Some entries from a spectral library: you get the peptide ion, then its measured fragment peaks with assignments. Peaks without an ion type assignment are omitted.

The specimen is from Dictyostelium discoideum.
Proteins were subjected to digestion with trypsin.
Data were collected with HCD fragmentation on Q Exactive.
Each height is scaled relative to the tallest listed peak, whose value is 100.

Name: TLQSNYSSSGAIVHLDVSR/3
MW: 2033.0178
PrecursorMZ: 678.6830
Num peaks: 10
187.145 79 a2
215.140 13 b2
361.219 22 y3
589.328 23 y5
664.347 24 y13^2+
726.391 100 y6
825.452 26 y7
1066.595 22 y10
1153.639 25 y11
1240.676 24 y12
Confidence in the match: 99%

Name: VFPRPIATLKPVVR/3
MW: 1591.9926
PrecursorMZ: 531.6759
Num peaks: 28
120.081 45 imm F
169.134 7 internal PV-28
175.119 23 y1
197.129 7 internal PV
219.150 34 a2
235.659 11 y4^2+
247.144 7 b2
254.161 13 internal PR
373.256 4 y3
453.282 9 y4-17
470.310 100 y4
598.406 19 y5
636.385 4 internal PRPIAT
665.424 8 y12-17^2+
665.924 11 y12-17^2+ iso1
673.937 72 y12^2+
711.488 7 y6
747.475 19 y13^2+
753.478 4 a7
781.476 7 b7
812.538 8 y7
854.522 8 a8
864.502 7 b8-18
882.524 11 b8
967.611 15 a9
995.602 10 b9
1093.708 11 y10
1094.709 11 y10 iso1
Confidence in the match: 99%

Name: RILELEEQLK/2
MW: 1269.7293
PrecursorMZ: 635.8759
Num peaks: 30
101.072 47 imm Q
102.056 52 imm E
129.103 76 y1-18
130.087 57 y1-17
147.113 86 y1
240.099 15 internal EQ-18
241.083 13 internal EE-18
242.187 6 y2-18
243.135 6 internal LE
258.109 12 internal EQ
259.093 11 internal EE
260.198 46 y2
370.246 15 y3-18
371.231 16 y3-17
383.277 6 b3
388.256 5 y3
442.249 14 b7^2+
512.320 43 b4
517.301 16 y4
625.405 38 b5
627.360 27 precursor-17^2+
726.455 21 a6
737.425 5 b6-17
754.448 88 b6
855.492 30 a7
883.491 85 b7
983.553 30 a8
1011.550 100 b8
1096.637 47 y9-18
1124.638 27 b9
Confidence in the match: 99%